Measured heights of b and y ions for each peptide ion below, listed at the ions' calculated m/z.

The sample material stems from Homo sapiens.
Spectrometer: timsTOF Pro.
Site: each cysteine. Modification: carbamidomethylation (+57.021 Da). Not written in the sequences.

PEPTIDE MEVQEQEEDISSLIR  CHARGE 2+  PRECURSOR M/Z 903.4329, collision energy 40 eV
261.090	520	b2
288.203	406	y2
360.159	619	b3
401.287	297	y3
488.217	473	b4
488.319	421	y4
575.351	999	y5
617.260	494	b5
688.435	364	y6
745.319	505	b6
803.462	401	y7
874.361	166	b7
932.505	401	y8
1003.404	333	b8
1061.547	130	y9
1118.431	125	b9
1189.606	161	y10
1231.515	203	b10
1318.649	166	y11
1446.707	349	y12

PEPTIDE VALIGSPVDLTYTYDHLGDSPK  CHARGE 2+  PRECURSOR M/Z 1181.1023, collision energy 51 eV
244.166	611	y2
284.197	553	b3
331.198	514	y3
397.281	514	b4
446.225	262	y4
454.302	592	b5
503.246	504	y5
541.334	999	b6
616.330	912	y6
638.387	252	b7
737.456	543	b8
753.389	359	y7
852.483	330	b9
868.416	475	y8
965.567	242	b10
1031.479	407	y9
1132.527	504	y10
1295.590	107	y11
1396.638	456	y12
1509.722	301	y13
1624.749	262	y14

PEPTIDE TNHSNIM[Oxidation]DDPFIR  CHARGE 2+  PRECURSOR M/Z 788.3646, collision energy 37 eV
353.157	722	b3
440.189	218	b4
532.324	514	y4
554.232	228	b5
647.351	267	y5
667.316	129	b6
762.378	999	y6
814.351	682	b7
909.413	406	y7
929.378	139	b8
1044.405	583	b9
1136.541	218	y9
1223.573	336	y10

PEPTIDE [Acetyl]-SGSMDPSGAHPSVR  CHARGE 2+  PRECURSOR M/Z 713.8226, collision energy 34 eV
361.219	362	y3
405.144	238	b4
458.272	999	y4
520.171	702	b5
595.331	59	y5
723.390	351	y7
761.277	151	b8
810.422	270	y8
832.314	243	b9
907.474	735	y9
969.373	216	b10
1022.501	275	y10
1066.426	232	b11
1252.526	248	b13

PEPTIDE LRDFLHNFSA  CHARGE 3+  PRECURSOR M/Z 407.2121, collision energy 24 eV
270.192	281	b2
385.219	163	b3
391.719	342	b6^2+
448.741	999	b7^2+
522.275	339	b8^2+
532.288	457	b4
645.372	375	b5
782.431	188	b6
896.474	41	b7

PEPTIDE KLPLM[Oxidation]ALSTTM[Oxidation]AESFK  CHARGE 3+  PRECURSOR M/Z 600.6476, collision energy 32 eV
294.181	407	y2
300.183	859	b5^2+
381.213	581	y3
435.760	883	b8^2+
452.323	999	b4
465.715	801	y8^2+
510.256	476	y4
581.293	476	y5
599.359	755	b5
670.396	755	b6
728.328	929	y6
783.480	511	b7
829.376	453	y7
930.424	779	y8
971.559	383	b9
1017.456	674	y9

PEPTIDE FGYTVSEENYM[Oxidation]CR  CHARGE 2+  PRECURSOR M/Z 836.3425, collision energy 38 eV
335.150	799	y2
368.160	915	b3
469.208	631	b4
482.185	421	y3
568.277	957	b5
645.248	568	y4
655.309	305	b6
759.291	820	y5
784.351	231	b7
888.334	379	y6
913.394	221	b8
1017.376	505	y7
1027.437	231	b9
1104.408	789	y8
1190.500	231	b10
1203.477	631	y9
1304.525	999	y10
1467.588	126	y11

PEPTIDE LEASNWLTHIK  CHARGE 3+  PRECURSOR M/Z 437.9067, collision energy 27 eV
243.134	397	b2
260.197	268	y2
314.171	325	b3
397.256	373	y3
498.303	999	y4
499.775	215	y8^2+
515.246	205	b5
611.388	325	y5
701.325	258	b6
797.467	115	y6
998.542	220	y8

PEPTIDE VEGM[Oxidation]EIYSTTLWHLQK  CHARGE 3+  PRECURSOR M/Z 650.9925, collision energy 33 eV
229.118	254	b2
286.140	679	b3
388.255	509	y3
433.175	631	b4
463.266	707	y7^2+
525.314	999	y4
557.306	886	y9^2+
562.218	509	b5
638.838	236	y10^2+
675.302	603	b6
695.380	415	y11^2+
711.394	443	y5
824.478	207	y6
838.365	659	b7
861.930	509	y14^2+
925.525	980	y7
1026.573	236	y8
1113.605	528	y9
1276.668	339	y10